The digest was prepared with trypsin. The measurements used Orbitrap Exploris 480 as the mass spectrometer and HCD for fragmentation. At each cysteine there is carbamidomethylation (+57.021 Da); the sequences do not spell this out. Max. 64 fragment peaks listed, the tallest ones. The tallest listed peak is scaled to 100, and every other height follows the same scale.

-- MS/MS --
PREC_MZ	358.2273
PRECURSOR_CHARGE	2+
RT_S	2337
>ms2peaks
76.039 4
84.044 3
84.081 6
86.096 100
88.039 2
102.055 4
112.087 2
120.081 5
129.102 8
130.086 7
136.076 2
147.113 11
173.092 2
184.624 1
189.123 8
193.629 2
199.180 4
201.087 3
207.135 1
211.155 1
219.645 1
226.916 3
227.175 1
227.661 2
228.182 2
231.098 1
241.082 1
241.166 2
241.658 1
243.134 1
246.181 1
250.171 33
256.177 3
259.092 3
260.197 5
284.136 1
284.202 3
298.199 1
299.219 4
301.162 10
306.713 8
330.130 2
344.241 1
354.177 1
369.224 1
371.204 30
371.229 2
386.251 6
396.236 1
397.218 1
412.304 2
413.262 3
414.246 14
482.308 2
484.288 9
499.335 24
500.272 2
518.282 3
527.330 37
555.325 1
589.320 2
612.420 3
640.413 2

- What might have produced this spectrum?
  1. SGRLLLG (prob. 85%)

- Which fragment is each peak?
  76.039 (y1) | 86.096 (imm L/I) | 112.087 (imm R-NH3) | 189.123 (y2) | 199.180 (int LL-CO) | 227.175 (int LL) | 284.136 (b3-NH3) | 301.162 (b3) | 386.251 (a4) | 396.236 (b4-H2O) | 397.218 (b4-NH3) | 414.246 (b4) | 499.335 (a5) | 527.330 (b5) | 612.420 (a6) | 640.413 (b6)

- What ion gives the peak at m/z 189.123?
  mz=189.123; ion=y2; description=the last 2 residues (LG), charge 1+

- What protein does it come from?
  Guanine nucleotide-binding protein subunit beta (Q6TQF6), residues 282 to 288.

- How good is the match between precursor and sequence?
  theoretical_mz=358.2267; error=+1.7 ppm.

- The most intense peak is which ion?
  That's imm L/I at m/z 86.096, in other words the immonium ion of leucine or isoleucine.